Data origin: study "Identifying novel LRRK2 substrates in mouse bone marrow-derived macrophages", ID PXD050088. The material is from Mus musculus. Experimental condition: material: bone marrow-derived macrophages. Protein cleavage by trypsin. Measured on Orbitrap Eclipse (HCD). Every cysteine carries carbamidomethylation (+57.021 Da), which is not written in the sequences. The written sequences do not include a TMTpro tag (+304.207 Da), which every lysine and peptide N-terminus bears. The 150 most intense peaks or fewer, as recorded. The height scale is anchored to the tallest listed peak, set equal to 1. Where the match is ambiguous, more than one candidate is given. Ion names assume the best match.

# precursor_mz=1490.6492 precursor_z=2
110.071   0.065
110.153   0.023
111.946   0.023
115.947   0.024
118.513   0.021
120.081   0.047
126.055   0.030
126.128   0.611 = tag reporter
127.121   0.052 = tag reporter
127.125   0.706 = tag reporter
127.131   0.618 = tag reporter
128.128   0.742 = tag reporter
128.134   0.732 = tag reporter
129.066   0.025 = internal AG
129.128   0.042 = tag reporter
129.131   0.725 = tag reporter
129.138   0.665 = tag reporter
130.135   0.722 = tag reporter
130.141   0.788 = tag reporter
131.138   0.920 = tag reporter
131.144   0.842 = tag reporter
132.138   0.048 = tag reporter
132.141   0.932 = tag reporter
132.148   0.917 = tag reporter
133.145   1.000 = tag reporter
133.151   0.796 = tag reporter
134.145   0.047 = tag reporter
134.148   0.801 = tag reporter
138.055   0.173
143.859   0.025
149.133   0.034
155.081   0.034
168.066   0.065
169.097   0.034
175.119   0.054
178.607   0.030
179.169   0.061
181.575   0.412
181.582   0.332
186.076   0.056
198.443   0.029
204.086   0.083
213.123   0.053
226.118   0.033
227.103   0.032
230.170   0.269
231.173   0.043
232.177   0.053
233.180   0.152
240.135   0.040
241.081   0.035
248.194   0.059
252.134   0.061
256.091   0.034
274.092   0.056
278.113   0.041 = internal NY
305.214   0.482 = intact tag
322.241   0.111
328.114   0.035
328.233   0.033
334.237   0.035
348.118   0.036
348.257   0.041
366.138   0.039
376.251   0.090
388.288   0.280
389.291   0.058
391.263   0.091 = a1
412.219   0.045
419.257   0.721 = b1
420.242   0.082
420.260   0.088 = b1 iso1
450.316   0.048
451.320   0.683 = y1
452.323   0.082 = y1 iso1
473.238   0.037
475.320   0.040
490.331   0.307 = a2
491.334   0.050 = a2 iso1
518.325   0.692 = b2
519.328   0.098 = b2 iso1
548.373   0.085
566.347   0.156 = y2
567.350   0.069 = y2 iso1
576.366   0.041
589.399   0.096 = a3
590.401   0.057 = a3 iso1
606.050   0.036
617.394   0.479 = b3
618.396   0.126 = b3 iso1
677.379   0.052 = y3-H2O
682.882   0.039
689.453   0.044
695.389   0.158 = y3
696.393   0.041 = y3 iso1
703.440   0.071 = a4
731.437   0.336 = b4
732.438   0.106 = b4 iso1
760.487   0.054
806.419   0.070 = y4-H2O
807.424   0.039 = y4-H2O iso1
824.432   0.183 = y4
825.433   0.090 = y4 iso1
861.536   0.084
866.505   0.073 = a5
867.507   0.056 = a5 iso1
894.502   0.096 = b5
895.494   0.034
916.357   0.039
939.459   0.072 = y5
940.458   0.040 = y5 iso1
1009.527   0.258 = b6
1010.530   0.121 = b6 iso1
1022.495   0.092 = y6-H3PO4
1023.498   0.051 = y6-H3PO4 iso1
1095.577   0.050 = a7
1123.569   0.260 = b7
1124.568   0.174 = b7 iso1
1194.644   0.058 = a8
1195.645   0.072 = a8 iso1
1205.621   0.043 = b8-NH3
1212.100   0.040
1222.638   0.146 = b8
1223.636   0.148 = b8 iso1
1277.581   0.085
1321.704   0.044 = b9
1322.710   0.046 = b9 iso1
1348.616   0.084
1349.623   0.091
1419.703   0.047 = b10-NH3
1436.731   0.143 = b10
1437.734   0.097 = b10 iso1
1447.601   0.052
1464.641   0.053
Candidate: NVVNYDNVVDAGS[Phospho]ET[Phospho]DEEDK (very high, 99%)
Intensity explained: 82%
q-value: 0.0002
Source protein: Zinc finger E-box-binding homeobox 2 (Zeb2, Q9R0G7)